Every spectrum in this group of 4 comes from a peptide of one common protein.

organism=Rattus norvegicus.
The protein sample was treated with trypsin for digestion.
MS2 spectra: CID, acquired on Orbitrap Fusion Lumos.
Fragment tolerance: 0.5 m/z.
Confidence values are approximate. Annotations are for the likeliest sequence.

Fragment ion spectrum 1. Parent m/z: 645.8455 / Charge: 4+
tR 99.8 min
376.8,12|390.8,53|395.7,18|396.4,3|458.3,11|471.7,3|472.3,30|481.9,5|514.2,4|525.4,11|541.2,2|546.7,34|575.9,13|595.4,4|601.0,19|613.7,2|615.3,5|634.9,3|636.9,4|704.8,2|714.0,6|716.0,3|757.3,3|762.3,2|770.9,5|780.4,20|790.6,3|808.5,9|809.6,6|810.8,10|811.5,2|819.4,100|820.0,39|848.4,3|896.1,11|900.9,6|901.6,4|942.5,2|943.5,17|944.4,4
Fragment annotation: y3+ +GK[TMT6plex]K[TMT6plex] (790.6) | y3++ (395.7) | y5++ +GD (481.9) | y6++ +S (525.4) | y7++ +T (575.9) | y9++ +EF (714.0) | y10++ +N (770.9) | y11++ +P (819.4) | y11+++ (546.7) | y12++ +Y (900.9) | y12+++ (601.0) | b3+ +[TMT6plex]-VGQ (514.2) | b5+ +EH (780.4) | b5++ (390.8) | b6+ +Y (943.5) | b6++ (472.3) | b10++ (716.0) | b14++ (896.1) | b6+ isotope (944.4)
Top candidate: [TMT6plex]-VGQEHYPNEFTSGDGK[TMT6plex]K[TMT6plex]
Conf.: 0.99

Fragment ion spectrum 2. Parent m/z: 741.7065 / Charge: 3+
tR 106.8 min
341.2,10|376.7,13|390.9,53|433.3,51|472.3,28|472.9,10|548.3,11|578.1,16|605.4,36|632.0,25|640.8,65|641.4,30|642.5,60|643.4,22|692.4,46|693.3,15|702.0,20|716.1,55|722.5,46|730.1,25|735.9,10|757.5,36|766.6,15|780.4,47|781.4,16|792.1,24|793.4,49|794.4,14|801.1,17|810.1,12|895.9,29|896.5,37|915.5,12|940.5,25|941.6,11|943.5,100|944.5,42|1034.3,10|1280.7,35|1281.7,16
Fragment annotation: y2+ +GK[TMT6plex] (433.3) | y3+ +D (548.3) | y4+ +G (605.4) | y5+ +S (692.4) | y6+ +T (793.4) | y7+ +F (940.5) | y10+ +PNE (1280.7) | y10++ (640.8) | y11++ +Y (722.5) | b5+ (780.4) | b5++ (390.9) | b6+ +Y (943.5) | b6++ (472.3) | b8++ +PN (578.1) | b9++ +E (642.5) | b10++ +F (716.1) | b11++ +T (766.6) | b12++ +S (810.1) | b14++ +GD (895.9) | y10-H2O++ (632.0) | b11-H2O++ (757.5) | b12-H2O++ (801.1) | a6+ or b15-H2O++ (915.5) | p-H2O+++ (735.9) | y5+ isotope (693.3) | b5+ isotope (781.4) | y6+ isotope (794.4) | y7+ isotope (941.6) | b6+ isotope (944.5) | y10+ isotope (1281.7)
Top candidate: [TMT6plex]-VGQEHYPNEFTSGDGK[TMT6plex]
Conf.: 0.99

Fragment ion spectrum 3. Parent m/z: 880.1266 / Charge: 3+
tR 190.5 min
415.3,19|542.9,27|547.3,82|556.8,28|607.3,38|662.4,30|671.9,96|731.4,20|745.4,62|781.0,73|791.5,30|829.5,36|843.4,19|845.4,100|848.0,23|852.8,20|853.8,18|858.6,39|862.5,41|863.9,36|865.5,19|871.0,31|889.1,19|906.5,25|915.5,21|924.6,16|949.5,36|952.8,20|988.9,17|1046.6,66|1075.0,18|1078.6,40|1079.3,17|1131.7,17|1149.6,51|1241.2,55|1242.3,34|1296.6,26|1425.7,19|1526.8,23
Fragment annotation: y5+ (547.3) | y6+ +D (662.4) | y7+ +E (791.5) | y8+ +A (862.5) | y9+ +S (949.5) | y10+ +E (1078.6) | y11+ +A (1149.6) | y12+ +F (1296.6) | y13+ +E (1425.7) | y14+ +T (1526.8) | b3+ +[TMT6plex]-EK[TMT6plex]L (829.5) | b3++ (415.3) | b5++ +PW (556.8) | b6++ +T (607.3) | b7++ +E (671.9) | b8++ +F (745.4) | b9++ +A (781.0) | b11++ +ES (889.1) | b12++ +A (924.6) | b13++ +E (988.9) | b14++ +D (1046.6) | b15++ +G (1075.0) | y15-H2O++ (848.0) | b12-H2O++ (915.5) | b10++ or y8-NH3+ (845.4) | b16++ or y18-H2O++ (1131.7)
Top candidate: [TMT6plex]-EK[TMT6plex]LPWTEFAESAEDGLTTR
Conf.: 0.99

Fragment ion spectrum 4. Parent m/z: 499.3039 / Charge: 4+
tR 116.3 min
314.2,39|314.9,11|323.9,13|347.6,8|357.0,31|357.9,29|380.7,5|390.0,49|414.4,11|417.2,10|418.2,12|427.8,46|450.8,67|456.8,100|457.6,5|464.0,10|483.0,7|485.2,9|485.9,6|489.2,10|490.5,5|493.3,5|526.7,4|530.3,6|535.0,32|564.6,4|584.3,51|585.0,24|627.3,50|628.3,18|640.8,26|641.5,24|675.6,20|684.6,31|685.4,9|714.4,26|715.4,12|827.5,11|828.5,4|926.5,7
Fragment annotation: y3+ +LER (417.2) | y4+ +I (530.3) | y5+ +P (627.3) | y5++ (314.2) | y6+ +S (714.4) | y7+ +I (827.5) | y7++ (414.4) | y8+ +V (926.5) | y8++ (464.0) | b4++ (485.2) | b5++ +V (535.0) | b6++ +V (584.3) | b6+++ (390.0) | b7++ +I (640.8) | b7+++ (427.8) | b8++ +S (684.6) | b8+++ (456.8) | b9+++ +P (489.2) | b11+++ +IL (564.6) | b8-H2O++ (675.6) | y5+ isotope (628.3) | y6+ isotope (715.4) | y7+ isotope (828.5)
Top candidate: [TMT6plex]-K[TMT6plex]HNMVVISPILER
Conf.: 0.99

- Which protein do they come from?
  Beta-ureidopropionase (Upb1, Q03248).

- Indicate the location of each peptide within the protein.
  EKLPWTEFAESAEDGLTTR (131-149), KHNMVVISPILER (157-169), VGQEHYPNEFTSGDGK (289-304), VGQEHYPNEFTSGDGKK (289-305).

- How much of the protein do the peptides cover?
  Residue count: 49 covered of 393 total (12%).